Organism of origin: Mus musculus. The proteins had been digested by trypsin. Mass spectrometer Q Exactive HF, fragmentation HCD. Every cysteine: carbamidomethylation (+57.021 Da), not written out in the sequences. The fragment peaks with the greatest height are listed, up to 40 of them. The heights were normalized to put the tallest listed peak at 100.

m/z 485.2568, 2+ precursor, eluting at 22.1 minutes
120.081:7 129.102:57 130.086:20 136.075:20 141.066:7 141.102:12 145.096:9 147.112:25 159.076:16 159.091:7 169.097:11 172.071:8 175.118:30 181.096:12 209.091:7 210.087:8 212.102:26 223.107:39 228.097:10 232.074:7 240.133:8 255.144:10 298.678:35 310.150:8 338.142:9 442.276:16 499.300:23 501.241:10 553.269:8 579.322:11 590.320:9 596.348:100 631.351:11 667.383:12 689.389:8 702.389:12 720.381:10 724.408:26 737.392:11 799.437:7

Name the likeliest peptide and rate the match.
GSTGAPPNLR, 0.98

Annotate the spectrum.
y5+ 596.348 | y5++ 298.678 | y1+ 175.118 | y7+ 724.408 | y4+ 499.300 | y6+ 667.383 | y5-NH3+ 579.322 | b3-H2O+ 228.097